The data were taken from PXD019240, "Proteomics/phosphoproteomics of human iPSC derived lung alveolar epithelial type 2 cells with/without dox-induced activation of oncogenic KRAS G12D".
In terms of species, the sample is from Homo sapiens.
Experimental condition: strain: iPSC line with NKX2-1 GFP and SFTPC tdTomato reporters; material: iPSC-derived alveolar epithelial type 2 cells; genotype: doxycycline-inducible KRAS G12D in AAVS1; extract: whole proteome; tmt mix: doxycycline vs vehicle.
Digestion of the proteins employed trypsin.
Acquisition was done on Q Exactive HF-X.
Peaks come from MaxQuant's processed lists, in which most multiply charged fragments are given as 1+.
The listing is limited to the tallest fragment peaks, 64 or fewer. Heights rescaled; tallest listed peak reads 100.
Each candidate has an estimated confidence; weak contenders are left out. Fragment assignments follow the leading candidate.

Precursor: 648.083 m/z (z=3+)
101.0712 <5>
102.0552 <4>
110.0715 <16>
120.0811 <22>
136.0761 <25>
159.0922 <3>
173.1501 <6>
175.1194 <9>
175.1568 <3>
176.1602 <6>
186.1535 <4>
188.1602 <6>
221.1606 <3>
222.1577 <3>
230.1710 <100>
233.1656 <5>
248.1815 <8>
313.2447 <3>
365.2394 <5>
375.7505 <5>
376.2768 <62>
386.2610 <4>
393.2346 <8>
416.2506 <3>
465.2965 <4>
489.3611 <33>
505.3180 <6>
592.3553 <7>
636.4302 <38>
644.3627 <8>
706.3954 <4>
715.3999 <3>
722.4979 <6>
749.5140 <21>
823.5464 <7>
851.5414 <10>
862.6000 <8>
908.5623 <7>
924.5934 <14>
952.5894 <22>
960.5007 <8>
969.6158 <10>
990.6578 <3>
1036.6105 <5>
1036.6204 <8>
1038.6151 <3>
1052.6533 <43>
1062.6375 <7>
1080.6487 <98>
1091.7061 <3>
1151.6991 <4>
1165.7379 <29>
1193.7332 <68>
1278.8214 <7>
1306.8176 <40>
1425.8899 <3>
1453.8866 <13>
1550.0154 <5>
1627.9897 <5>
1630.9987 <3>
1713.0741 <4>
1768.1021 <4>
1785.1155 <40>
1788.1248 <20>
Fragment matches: 101.0712 (imm(Q)) | 120.0811 (imm(F)) | 136.0761 (imm(Y)) | 230.1710 (cleaved tag) | 365.2394 (a1+) | 375.7505 (b2++) | 376.2768 (y1+) | 393.2346 (b1+) | 489.3611 (y2+) | 636.4302 (y3+) | 722.4979 (a2+) | 749.5140 (y4+) | 823.5464 (a3+) | 851.5414 (b3+) | 862.6000 (y5+) | 924.5934 (a4+) | 952.5894 (b4+) | 990.6578 (y6+) | 1052.6533 (a5+) | 1062.6375 (b5-H2O+) | 1080.6487 (b5+) | 1091.7061 (y7+) | 1165.7379 (a6+) | 1193.7332 (b6+) | 1278.8214 (a7+) | 1306.8176 (b7+) | 1425.8899 (a8+) | 1453.8866 (b8+) | 1550.0154 (y9+)
Possible identities:
- (tmt)-YK(tmt)TTQLLFLK(tmt)	99%
Elemental formula: C85[13C]12H159N16[15N]3O21
Monoisotopic mass: 1941.2272 Da
Bonds covered: 9 of 9
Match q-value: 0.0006